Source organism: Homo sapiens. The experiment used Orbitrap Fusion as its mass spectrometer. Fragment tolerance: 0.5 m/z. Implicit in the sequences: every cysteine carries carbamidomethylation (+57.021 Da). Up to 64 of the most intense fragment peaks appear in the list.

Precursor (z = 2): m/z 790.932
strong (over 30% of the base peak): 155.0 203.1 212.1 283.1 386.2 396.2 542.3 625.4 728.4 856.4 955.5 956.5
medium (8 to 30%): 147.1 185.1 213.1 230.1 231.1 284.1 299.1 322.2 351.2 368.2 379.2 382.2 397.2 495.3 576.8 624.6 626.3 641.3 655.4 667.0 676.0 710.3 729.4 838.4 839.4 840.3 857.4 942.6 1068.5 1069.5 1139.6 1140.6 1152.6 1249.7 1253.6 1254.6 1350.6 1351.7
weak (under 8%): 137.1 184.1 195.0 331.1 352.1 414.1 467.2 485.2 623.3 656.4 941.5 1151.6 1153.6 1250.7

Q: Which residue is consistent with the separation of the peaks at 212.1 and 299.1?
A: The separation is 87.0, consistent with serine (S) at residue mass 87.0.

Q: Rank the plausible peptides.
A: VMPNAIVQSVGVSSGK(+8) [very high, 99%]

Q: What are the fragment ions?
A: y1-H2O at 137.1, y1 at 155.0, y2-NH3 at 195.0, a2 at 203.1, y2 at 212.1, b2 at 231.1, y3 at 299.1, y4-H2O at 368.2, y4 at 386.2, a4 at 414.1, y5-H2O at 467.2, b5-H2O at 495.3, y6 at 542.3, y7-H2O at 623.3, y7 at 641.3, y14-H2O(2+) at 667.0, y14(2+) at 676.0, y8-H2O at 710.3, y8 at 728.4, y8 isotope at 729.4, y9-H2O at 838.4, y9-NH3 at 839.4, y9-NH3 isotope at 840.3, y9 at 856.4, y9 isotope at 857.4, y10 at 955.5, y10 isotope at 956.5, y11 at 1068.5, y11 isotope at 1069.5, y12 at 1139.6, y12 isotope at 1140.6, y13 at 1253.6, y13 isotope at 1254.6, y14 at 1350.6, y14 isotope at 1351.7

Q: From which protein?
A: Apoptosis-inducing factor 1, mitochondrial (AIFM1, O95831), residues 363 to 378.